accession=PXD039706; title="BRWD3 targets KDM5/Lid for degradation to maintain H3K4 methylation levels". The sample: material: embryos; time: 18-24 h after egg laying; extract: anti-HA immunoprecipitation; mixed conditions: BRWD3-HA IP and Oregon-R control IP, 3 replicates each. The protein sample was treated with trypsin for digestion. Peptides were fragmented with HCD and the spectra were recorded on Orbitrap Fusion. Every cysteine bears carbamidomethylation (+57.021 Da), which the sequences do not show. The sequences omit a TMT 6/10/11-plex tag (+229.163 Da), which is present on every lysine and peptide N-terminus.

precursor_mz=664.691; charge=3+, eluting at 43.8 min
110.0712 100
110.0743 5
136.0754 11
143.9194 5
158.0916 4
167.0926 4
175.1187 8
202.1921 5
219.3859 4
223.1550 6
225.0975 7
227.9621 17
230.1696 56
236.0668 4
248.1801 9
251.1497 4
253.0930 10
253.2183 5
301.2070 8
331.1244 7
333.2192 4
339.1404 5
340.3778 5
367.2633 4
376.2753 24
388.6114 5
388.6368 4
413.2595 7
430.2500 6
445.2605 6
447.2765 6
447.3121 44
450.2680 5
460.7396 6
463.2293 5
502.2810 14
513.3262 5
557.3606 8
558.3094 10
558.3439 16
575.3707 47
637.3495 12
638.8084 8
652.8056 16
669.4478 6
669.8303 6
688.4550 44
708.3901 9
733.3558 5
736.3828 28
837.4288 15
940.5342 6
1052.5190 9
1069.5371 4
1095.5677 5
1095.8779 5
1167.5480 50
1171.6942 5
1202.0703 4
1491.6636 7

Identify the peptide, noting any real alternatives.
GGTGYATTNDHLQAK [very strong, 99%]

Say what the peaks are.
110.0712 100 Imm-H
110.0743 5 ?
136.0754 11 Imm-Y
143.9194 5 ?
158.0916 4 ?
167.0926 4 ?
175.1187 8 ?
202.1921 5 ?
219.3859 4 ?
223.1550 6 HL-CO internal
225.0975 7 DH-CO internal
227.9621 17 ?
230.1696 56 tag ion
236.0668 4 ?
248.1801 9 ?
251.1497 4 HL internal
253.0930 10 DH internal
253.2183 5 ?
301.2070 8 ?
331.1244 7 TND internal
333.2192 4 ?
339.1404 5 ?
340.3778 5 ?
367.2633 4 ?
376.2753 24 y1
388.6114 5 ?
388.6368 4 ?
413.2595 7 y5(2+)
430.2500 6 ?
445.2605 6 b3
447.2765 6 ?
447.3121 44 y2
450.2680 5 ?
460.7396 6 ?
463.2293 5 ?
502.2810 14 b4
513.3262 5 ?
557.3606 8 y3-H2O
558.3094 10 ?
558.3439 16 y3-NH3
575.3707 47 y3
637.3495 12 ?
638.8084 8 ?
652.8056 16 b11(2+)
669.4478 6 ?
669.8303 6 ?
688.4550 44 y4
708.3901 9 a6
733.3558 5 ?
736.3828 28 b6
837.4288 15 b7
940.5342 6 y6
1052.5190 9 b9
1069.5371 4 ?
1095.5677 5 ?
1095.8779 5 ?
1167.5480 50 b10
1171.6942 5 ?
1202.0703 4 ?
1491.6636 7 ?